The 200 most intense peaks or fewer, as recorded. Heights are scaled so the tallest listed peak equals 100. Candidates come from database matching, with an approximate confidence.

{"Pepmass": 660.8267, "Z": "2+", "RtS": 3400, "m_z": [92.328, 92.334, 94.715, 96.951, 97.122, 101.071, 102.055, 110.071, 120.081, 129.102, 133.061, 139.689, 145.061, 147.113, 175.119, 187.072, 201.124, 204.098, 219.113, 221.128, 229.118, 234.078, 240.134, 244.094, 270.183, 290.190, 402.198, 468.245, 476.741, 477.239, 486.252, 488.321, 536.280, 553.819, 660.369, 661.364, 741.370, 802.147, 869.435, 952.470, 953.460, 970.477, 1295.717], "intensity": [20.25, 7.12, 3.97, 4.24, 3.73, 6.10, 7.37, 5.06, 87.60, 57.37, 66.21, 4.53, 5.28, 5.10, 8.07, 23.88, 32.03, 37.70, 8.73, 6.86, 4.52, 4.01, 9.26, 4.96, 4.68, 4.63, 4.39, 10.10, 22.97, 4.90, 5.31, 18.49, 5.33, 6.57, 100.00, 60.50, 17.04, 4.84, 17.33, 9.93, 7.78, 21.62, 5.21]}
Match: GSEKPLEQTFAN
Assignment confidence: 0.99
Alternatives: none in contention
Modifications: none
Chemical formula: C57H89N15O21
Bond coverage: 7 of 11
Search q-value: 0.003
Protein match: Phosphatidylinositol-3-phosphatase SAC1 (Sacm1l, Q9EP69)
Residues: 312-323
Taxon: Mus musculus
Observed mass: 1319.639 Da
Cleavage: one end was not made by the enzyme
Order not shown by the fragments: G1-S2, E3-K4, P5-E7
Fragment ions: {"101.071": "immonium Q", "102.055": "immonium E", "120.081": "immonium F", "133.061": "y1", "145.061": "b2", "187.072": "y2-NH3", "204.098": "y2", "219.113": "internal FA", "402.198": "b4", "468.245": "internal PLEQ", "476.741": "b9-H2O++", "477.239": "b9-H2O++ iso1", "741.370": "b7", "869.435": "b8", "952.470": "b9-H2O", "953.460": "b9-NH3", "970.477": "b9"}

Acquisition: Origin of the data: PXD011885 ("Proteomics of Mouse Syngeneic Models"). The sample derives from Mus musculus. Recorded for this sample: strain: 4T1; tumor type: breast cancer; extract: membrane-enriched fraction. The proteins were cleaved with trypsin. Spectra were recorded on Q Exactive using HCD fragmentation.